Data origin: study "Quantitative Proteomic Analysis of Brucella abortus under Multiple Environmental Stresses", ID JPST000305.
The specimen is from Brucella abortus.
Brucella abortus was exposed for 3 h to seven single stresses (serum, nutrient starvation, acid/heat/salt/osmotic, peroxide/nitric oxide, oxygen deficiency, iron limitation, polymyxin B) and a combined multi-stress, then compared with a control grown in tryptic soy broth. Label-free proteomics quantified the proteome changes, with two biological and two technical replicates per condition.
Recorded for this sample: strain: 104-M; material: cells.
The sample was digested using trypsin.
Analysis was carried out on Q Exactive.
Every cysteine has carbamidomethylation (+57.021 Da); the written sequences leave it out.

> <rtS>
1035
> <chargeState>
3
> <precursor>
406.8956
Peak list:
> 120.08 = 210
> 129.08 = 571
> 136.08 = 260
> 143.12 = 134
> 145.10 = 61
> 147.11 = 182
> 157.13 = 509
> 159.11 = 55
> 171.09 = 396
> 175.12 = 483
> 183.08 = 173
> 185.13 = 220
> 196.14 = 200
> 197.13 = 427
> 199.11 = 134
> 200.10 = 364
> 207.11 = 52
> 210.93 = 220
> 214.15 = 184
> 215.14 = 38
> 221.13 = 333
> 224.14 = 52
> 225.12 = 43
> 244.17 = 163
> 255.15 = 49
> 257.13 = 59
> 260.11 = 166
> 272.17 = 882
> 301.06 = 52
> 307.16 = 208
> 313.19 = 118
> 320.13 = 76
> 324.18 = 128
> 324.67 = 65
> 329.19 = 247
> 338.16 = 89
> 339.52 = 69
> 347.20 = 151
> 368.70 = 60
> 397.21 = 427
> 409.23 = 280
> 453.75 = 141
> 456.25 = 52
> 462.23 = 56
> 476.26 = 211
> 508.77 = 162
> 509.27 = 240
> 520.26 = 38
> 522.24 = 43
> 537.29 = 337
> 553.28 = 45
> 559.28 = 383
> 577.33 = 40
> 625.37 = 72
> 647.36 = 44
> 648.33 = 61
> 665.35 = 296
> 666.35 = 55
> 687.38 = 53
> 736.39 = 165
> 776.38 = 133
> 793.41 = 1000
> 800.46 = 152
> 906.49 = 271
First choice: LAQIGAQQHPR
Match confidence: almost certain, 99%
Mods: none | Formula: C52H87N19O15 | Monoisotopic mass: 1217.6629 Da | Mass error: +1.7 ppm | Backbone bonds with an ion: 9 of 10 | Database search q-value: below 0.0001 | Organism: Brucella abortus | Observed mass: 1217.665 Da | Residues the ladder does not order: L1-A2
Ion assignments: y1 (175.12), y2 (272.17), y3 (409.23), y4 (537.29), y5 (665.35), y6 (736.39), y6++ (368.70), y7 (793.41), y7++ (397.21), y8 (906.49), y8++ (453.75), b2 (185.13), b3 (313.19), y2-NH3 (255.15), y4-NH3 (520.26), y5-NH3 (648.33), y5-NH3++ (324.67), y7-NH3 (776.38), y9-NH3++ (509.27), a2 (157.13), internal-AQ (200.10), internal-QQ (257.13)